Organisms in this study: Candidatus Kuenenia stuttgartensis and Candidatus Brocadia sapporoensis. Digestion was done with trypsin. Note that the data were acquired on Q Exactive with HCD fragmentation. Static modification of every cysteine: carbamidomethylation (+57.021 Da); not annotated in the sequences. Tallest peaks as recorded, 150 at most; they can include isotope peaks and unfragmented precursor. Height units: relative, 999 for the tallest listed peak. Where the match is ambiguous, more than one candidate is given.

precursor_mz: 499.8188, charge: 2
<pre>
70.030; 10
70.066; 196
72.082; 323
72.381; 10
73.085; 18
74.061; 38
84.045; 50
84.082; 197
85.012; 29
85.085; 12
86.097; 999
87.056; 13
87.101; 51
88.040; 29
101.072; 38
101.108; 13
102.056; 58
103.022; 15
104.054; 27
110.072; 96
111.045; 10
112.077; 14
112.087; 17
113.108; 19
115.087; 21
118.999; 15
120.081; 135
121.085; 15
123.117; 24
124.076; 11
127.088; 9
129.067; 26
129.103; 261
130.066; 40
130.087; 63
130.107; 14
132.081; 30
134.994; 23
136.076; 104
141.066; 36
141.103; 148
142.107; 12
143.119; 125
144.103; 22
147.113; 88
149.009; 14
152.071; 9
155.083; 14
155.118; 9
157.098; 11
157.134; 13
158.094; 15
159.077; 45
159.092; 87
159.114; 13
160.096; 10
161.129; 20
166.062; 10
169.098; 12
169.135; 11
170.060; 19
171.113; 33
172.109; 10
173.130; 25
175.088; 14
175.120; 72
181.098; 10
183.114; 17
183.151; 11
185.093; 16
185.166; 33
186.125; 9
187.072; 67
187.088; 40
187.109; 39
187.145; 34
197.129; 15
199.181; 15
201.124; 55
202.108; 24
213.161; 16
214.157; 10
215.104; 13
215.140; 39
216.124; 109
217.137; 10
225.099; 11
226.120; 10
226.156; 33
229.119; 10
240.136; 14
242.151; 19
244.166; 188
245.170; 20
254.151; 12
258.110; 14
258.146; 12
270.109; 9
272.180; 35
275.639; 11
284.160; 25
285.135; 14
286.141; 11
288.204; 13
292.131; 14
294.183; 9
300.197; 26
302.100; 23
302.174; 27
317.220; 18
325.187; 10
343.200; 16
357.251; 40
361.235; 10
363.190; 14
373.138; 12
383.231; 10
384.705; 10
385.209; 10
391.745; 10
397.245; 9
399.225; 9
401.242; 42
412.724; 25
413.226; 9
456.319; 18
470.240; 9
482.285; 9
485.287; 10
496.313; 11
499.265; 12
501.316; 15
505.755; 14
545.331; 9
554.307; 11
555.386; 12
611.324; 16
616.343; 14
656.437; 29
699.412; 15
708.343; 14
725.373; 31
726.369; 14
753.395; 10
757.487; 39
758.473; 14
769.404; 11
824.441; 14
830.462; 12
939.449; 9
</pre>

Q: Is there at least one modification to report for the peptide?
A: No reportable modification.

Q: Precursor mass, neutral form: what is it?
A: It comes to 997.623 Da, via (m/z − 1.00728) × 2.

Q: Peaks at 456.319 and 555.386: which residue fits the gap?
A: Measured gap 99.067 versus residue mass 99.068: a match to valine (V).

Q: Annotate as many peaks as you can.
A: 147.113 is y1, 244.166 is y2, 357.251 is y3, 456.319 is y4, 555.386 is y5, 656.437 is y6, 757.487 is y7, 129.067 is b2, 242.151 is b3, 343.200 is b4, 129.103 is y1-H2O, 130.087 is y1-NH3, 226.156 is y2-H2O, 325.187 is b4-H2O, 101.072 is a2, 214.157 is a3, 143.119 is int. GI-CO, 171.113 is int. GI, 173.130 is int. TV-CO, 183.114 is int. TV-H2O, 185.166 is int. VL-CO, 187.145 is int. IT-CO, 197.129 is int. IT-H2O, 201.124 is int. TV, 213.161 is int. VL, 215.140 is int. IT, 284.160 is int. TTV-H2O, 302.174 is int. TTV, 401.242 is int. TTVV, 70.066 is Imm-P, 72.082 is Imm-V, 74.061 is Imm-T, 84.082 is Imm-K-NH3, 86.097 is Imm-L/I, 101.108 is Imm-K, 73.085 is Imm-V M+1, 85.085 is Imm-K-NH3 M+1, 87.101 is Imm-L/I M+1, 130.107 is y1-H2O M+1, 245.170 is y2 M+1

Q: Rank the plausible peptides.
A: AGITTVVLPK, high

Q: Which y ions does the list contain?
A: y1, y2, y3, y4, y5, y6 and y7.

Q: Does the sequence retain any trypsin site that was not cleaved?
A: The peptide contains none.

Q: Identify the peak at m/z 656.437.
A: That peak, m/z 656.437, is y6: the last 6 residues (TVVLPK), charge 1+.

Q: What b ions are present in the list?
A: b2, b3 and b4.